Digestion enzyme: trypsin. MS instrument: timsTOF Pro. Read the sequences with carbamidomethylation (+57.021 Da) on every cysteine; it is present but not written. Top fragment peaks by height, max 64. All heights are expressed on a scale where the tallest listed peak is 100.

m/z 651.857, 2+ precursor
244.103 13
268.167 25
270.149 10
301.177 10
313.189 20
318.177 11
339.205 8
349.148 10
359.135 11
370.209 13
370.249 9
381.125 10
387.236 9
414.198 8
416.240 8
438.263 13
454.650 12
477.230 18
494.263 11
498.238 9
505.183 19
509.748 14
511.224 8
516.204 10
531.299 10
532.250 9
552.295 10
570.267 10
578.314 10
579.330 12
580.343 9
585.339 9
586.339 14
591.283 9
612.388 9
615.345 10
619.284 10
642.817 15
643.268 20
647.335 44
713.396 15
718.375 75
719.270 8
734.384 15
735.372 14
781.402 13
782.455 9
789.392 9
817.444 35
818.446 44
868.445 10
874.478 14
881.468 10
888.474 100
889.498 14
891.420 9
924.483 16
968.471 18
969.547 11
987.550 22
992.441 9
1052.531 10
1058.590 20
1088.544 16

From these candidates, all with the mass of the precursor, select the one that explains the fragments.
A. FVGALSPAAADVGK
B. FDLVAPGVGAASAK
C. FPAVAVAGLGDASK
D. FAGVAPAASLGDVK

FPAVAVAGLGDASK, option C. Matched fragment ions of the b and y series: 1 for A, 1 for B, 10 for C and 1 for D.

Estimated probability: 99%
Peak annotations: 477.230 y5, 647.335 y7, 718.375 y8, 817.444 y9, 888.474 y10, 987.550 y11, 1058.590 y12, 578.314 y13^2, 585.339 b6, 713.396 b8, 969.547 y11-H2O, 268.167 int. PAV, 339.205 int. PAVA